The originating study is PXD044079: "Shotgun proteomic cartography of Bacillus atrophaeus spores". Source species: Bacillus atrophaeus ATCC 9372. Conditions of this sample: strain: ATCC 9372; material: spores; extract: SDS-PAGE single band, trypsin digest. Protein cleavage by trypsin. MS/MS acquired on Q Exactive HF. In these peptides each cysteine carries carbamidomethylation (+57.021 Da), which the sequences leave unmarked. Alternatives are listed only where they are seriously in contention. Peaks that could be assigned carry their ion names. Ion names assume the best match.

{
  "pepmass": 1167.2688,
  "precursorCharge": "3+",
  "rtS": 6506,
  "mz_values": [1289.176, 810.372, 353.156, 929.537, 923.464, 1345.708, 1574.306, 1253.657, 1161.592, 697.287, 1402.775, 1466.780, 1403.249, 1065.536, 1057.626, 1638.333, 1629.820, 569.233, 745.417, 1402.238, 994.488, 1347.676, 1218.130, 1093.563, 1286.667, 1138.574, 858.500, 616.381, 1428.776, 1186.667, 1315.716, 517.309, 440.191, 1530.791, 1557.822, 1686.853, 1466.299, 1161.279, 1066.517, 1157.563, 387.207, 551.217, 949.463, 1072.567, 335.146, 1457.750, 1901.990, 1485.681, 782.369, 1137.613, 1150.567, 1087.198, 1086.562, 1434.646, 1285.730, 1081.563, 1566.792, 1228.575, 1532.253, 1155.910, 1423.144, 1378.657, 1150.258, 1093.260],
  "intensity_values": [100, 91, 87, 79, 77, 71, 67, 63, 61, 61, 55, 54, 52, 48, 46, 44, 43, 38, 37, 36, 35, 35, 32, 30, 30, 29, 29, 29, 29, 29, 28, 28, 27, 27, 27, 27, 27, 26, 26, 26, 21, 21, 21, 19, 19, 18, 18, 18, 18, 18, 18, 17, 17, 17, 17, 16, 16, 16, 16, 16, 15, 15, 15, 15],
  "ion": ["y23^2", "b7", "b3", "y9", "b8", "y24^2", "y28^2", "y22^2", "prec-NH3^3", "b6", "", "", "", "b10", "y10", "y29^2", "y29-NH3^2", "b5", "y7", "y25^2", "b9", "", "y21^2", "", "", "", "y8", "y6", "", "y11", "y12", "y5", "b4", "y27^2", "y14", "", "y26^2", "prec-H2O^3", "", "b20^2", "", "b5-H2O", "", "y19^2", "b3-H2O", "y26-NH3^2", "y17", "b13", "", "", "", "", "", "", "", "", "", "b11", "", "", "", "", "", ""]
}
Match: SHQSEQIIAAYQELSKEELEEKAIEVTIAGR
Assignment confidence: secure, 99%
Alternative assignments: none
Precursor mass error: +0.1 ppm | Explained intensity: 70% | Backbone bonds with an ion: 22 of 30 | Source protein: Lysine--tRNA ligase (lysS, A0ABN3ZEX4) | Neutral mass: 3498.785 Da